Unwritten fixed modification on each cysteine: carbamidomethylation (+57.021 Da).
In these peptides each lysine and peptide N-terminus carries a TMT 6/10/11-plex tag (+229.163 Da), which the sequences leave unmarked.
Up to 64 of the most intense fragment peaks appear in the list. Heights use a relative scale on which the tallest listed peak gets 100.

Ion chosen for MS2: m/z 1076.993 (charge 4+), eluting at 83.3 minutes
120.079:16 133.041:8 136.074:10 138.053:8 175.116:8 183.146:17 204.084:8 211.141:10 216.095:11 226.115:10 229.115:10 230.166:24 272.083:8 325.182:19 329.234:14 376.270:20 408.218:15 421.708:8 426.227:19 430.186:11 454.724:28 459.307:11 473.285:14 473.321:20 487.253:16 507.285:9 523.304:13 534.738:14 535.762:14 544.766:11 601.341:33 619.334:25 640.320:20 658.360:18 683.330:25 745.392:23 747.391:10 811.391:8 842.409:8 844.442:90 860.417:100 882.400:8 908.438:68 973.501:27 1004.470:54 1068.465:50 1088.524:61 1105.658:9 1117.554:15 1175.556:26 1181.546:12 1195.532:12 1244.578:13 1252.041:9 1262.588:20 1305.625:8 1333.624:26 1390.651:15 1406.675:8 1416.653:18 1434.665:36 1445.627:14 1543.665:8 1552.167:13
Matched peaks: immonium F (120.08); immonium C(cam) (133.04); PI-CO internal (183.15); PI internal (211.14); SQ internal (216.10); PQ internal (226.12); DL internal (229.12); tag ion (230.17); PIN internal (325.18); b1 (329.23); y1 (376.27); TPIN internal (426.23); NTVD internal (430.19); y5(2+) (454.72); y2-CH4SO (459.31); b3 (473.29); y2 (523.30); y6(2+) (534.74); b4 (601.34); y3-CH4SO (619.33); PINTVD internal (640.32); b5 (658.36); y3 (683.33); b6 (745.39); y4-CH4SO (747.39); y4 (811.39); b7-H2O (842.41); y5-CH4SO (844.44); b7 (860.42); y5 (908.44); b8 (973.50); y6-CH4SO (1004.47); y6 (1068.47); b9 (1088.52); y7-CH4SO (1117.55); b10 (1175.56); y7 (1181.55); b11-H2O (1244.58); b11 (1262.59); a12 (1305.63); b12 (1333.62); a13 (1406.68); b13-H2O (1416.65); b13 (1434.67)
Peptide candidates:
* VGSQGSDLDSSATPINTVDVNNESSSEGFICPQCM[Oxidation]K	99%
Calculated mass: 4303.9925 Da; Explained intensity: 83%; Species: Mus musculus; Order taken from the database: G2-S3, P14-F29

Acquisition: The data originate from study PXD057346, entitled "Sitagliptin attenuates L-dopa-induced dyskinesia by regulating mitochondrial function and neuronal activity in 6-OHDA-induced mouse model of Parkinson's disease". The sample was taken from Mus musculus. Sample details: run type: fraction series; material: striatum; mixed conditions: vehicle + L-dopa and sitagliptin + L-dopa; fraction: fraction 09. Digestion of the proteins employed trypsin. Peptides were fragmented with HCD and the spectra were recorded on Orbitrap Exploris 240.